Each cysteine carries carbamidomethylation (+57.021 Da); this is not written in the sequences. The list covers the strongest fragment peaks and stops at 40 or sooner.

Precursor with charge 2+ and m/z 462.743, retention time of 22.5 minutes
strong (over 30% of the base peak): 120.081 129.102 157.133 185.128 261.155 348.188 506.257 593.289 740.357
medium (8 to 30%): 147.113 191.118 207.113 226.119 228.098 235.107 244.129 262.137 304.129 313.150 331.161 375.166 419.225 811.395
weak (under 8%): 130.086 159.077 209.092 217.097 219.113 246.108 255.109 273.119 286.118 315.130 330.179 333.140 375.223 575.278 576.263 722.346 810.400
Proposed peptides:
1. LAFSSASNK [99%]
PTMs: none; Formula: C40H65N11O14; Explained intensity: 89%; Order not fixed by the main ion series: none
Fragment ions: y1 = 147.113, y2 = 261.155, y3 = 348.188, y6 = 593.289, y7 = 740.357, y8 = 811.395, b2 = 185.128, b4 = 419.225, b5 = 506.257, y1-18 = 129.102, y1-17 = 130.086, y2-17 = 244.129, y3-18 = 330.179, y3-17 = 331.161, y6-18 = 575.278, y6-17 = 576.263, y7-18 = 722.346, a2 = 157.133, internal SA = 159.077, internal AF-28 = 191.118, internal FS-28 = 207.113, internal FS-18 = 217.097, internal AF = 219.113, internal SSA-18 = 228.098, internal FS = 235.107, internal SSA = 246.108, internal ASN-18 = 255.109, internal ASN = 273.119, internal SSAS = 333.140, imm. F = 120.081

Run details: Peptide fragmentation: HCD. Source: synthetic peptides.